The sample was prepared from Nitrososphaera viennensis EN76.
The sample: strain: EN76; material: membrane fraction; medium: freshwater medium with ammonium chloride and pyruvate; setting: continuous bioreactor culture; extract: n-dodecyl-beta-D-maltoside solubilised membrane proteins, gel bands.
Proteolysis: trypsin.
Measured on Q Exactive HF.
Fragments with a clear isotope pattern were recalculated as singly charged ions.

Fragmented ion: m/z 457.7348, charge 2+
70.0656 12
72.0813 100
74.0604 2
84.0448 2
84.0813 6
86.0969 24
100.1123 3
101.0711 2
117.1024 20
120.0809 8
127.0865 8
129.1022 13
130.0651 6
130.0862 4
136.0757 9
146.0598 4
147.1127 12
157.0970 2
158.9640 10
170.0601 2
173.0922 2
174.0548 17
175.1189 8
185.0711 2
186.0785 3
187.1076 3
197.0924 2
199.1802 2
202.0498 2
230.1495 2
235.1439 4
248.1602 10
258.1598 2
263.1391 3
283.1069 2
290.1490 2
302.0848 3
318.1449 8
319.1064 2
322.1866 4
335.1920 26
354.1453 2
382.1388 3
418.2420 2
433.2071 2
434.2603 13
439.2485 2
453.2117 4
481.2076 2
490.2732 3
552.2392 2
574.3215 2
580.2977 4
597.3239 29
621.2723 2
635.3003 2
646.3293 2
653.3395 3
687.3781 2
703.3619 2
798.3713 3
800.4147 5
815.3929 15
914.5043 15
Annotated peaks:
- 147.1127: y1+ +K
- 248.1602: y2+ +T
- 335.1920: y3+ +S
- 434.2603: y4+ +V
- 597.3239: y5+ +Y
- 815.3929: y6+ +W(+31.99)
- 318.1449: b2+ +VW(+31.99)
- 481.2076: b3+ +Y
- 129.1022: y1-H2O+
- 130.0862: y1-NH3+
- 230.1495: y2-H2O+
- 580.2977: y5-NH3+
- 798.3713: y6-NH3+
- 290.1490: a2+
- 453.2117: a3+
- 187.1076: int VS
- 235.1439: int YV-CO
- 263.1391: int YV
- 354.1453: int W(+31.99)Y-CO
- 382.1388: int W(+31.99)Y
- 72.0813: imm V
- 74.0604: imm T
- 84.0813: imm K-NH3
- 136.0757: imm Y
ID: VW(+31.99)YVSTK
Match confidence: 0.90
Theoretical neutral mass: 913.4545 Da
Share of listed intensity explained: 59%
Organism: Nitrososphaera viennensis
Neutral mass: 913.455 Da
Residues whose order the peaks leave open: none